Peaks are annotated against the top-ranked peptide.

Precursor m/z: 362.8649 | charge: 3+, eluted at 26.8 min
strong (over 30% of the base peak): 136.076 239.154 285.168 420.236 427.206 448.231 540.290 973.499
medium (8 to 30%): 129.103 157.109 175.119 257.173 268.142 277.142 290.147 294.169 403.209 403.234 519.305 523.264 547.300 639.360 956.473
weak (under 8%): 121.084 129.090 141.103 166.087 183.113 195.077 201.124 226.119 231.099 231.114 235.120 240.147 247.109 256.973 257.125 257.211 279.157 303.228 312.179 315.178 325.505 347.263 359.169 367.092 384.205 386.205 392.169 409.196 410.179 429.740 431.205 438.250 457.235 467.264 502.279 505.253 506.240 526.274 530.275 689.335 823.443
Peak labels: [(403.23, "y_3 +RDL"), (540.29, "y_4 +H"), (639.36, "y_5 +V"), (285.17, "b_2 +RQ"), (448.23, "b_3 +Y"), (547.30, "b_4 +V"), (386.21, "y_3-NH3"), (523.26, "y_4-NH3"), (457.24, "y_7-NH3^2+"), (268.14, "b_2-NH3"), (431.21, "b_3-NH3"), (530.28, "b_4-NH3"), (823.44, "b_6-NH3"), (257.17, "a_2"), (420.24, "a_3"), (519.31, "a_4"), (294.17, "int HR"), (409.20, "int HRD"), (136.08, "immonium Y")]
Possible peptides: {"RQYVHRDL": "firm"}
PTMs: none; Molecular formula: C47H75N17O13; Calculated mass: 1085.5730 Da; Precursor mass error: -0.1 ppm; Bond coverage: 4 of 7; Protein match: Tyrosine-protein kinase JAK1 (JAK1, P23458); Protein positions: 997-1004; Measured neutral mass: 1085.573 Da; Order not shown by the fragments: R1-Q2, R6-L8

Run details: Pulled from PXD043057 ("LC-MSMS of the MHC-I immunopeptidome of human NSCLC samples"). Sample: Homo sapiens. The sample: material: lung tumor tissue; clinical group: non-small cell lung carcinoma; extract: MHC class I immunoprecipitation (W6/32), eluted peptides. Sample preparation did not include digestion with a protease. Spectrometer: orbitrap.